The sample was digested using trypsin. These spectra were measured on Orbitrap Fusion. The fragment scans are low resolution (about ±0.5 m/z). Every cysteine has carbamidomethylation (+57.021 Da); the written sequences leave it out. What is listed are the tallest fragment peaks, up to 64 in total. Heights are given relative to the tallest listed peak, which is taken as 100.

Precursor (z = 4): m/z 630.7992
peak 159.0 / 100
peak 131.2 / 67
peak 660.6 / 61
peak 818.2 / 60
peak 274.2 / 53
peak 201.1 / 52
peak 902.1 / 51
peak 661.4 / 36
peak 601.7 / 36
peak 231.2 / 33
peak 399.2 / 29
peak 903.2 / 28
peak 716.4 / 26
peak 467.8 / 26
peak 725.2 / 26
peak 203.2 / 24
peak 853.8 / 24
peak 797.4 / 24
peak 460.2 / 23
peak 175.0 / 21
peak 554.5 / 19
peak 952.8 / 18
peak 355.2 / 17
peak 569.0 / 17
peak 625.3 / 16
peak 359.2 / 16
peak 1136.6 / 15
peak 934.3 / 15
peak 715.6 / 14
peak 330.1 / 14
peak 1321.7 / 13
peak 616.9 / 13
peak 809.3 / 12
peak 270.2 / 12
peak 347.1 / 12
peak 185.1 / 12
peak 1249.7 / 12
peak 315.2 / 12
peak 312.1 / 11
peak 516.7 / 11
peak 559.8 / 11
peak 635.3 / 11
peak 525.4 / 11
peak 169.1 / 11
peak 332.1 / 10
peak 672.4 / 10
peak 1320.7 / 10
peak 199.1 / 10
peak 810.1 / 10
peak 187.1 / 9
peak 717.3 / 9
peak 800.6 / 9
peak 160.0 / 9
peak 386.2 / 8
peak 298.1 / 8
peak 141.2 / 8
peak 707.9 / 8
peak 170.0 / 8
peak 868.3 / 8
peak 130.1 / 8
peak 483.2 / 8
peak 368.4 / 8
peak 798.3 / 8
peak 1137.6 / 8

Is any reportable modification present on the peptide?
Negative.

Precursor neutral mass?
In daltons, 2519.168, from (m/z − 1.00728) × 4.

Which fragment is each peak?
175.0: y1 +R, 347.1: y3 +GD, 460.2: y4 +I, 797.4: y7 +HAE, 934.3: y8 +H, 467.8: y8^2, 525.4: y9^2 +D, 1136.6: y10 +S, 1249.7: y11 +L, 625.3: y11^2, 1320.7: y12 +A, 725.2: y13^2 +Q, 818.2: y14^2 +W, 902.1: y16^2 +PA, 601.7: y16^3, 952.8: y17^2 +T, 274.2: b3 +SAD, 330.1: y3-NH3, 868.3: b9-H2O, 131.2: a2, 359.2: a4, 660.6: y12^2 or y6, 798.3: y7 isotope, 1137.6: y10 isotope

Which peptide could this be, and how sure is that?
SADITETPAWQALSDHHAEIGDR [firm]

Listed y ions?
y1, y3, y4, y7, y8, y9, y10, y11, y12, y13, y14, y16 and y17.